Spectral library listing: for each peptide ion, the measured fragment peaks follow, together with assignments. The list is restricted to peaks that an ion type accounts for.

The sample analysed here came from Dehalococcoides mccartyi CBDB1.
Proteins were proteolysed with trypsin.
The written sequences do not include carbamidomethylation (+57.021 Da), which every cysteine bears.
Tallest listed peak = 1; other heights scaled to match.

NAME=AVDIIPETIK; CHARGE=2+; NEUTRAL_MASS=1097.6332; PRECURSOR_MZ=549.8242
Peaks
928.536 <1.00> <y8+>
587.341 <0.92> <y5+>
143.118 <0.75> <a2+>
286.140 <0.44> <b3+>
700.425 <0.37> <y6+>
171.113 <0.25> <b2+>
813.510 <0.19> <y7+>
399.224 <0.18> <b4+>
371.229 <0.11> <a4+>
201.124 <0.11> <int DI-CO>
328.151 <0.06> <int PET>
361.245 <0.05> <y3+>
441.234 <0.05> <int IPET>
229.118 <0.04> <int DI>
512.309 <0.04> <b5+>
215.102 <0.04> <int VD>
569.333 <0.03> <y5-H2O+>
227.103 <0.03> <int PE>
911.517 <0.02> <y8-NH3+>
350.716 <0.02> <y6++>
Conf.: secure, 99%

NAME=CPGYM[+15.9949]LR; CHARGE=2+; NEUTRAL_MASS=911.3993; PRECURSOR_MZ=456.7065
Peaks
376.692 <1.00> <y6++>
655.324 <0.80> <y5+>
591.325 <0.49> <y5-CH4SO+>
752.377 <0.36> <y6+>
447.702 <0.35> <prec-H2O++>
136.076 <0.28> <Imm-Y>
688.379 <0.24> <y6-CH4SO+>
598.301 <0.23> <y4+>
133.043 <0.22> <a1+>
435.236 <0.17> <y3+>
175.119 <0.16> <y1+>
344.692 <0.13> <y6-CH4SO++>
230.096 <0.13> <a2+>
315.111 <0.12> <b3+>
288.203 <0.10> <y2+>
424.708 <0.10> <prec-CH4SO++>
371.240 <0.10> <y3-CH4SO+>
534.303 <0.10> <y4-CH4SO+>
258.090 <0.07> <b2+>
Conf.: secure, 99%

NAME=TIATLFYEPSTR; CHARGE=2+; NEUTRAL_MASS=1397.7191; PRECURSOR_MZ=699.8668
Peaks
899.427 <1.00> <y7+>
187.144 <0.73> <a2+>
1184.595 <0.61> <y10+>
752.359 <0.55> <y6+>
1113.558 <0.36> <y9+>
215.139 <0.32> <b2+>
460.252 <0.29> <y4+>
1012.508 <0.27> <y8+>
369.213 <0.22> <b4-H2O+>
482.298 <0.19> <b5-H2O+>
589.296 <0.18> <y5+>
286.178 <0.14> <b3+>
268.166 <0.14> <b3-H2O+>
387.224 <0.13> <b4+>
629.369 <0.10> <b6-H2O+>
584.293 <0.07> <y10-NH3++>
1166.591 <0.06> <y10-H2O+>
Conf.: secure, 99%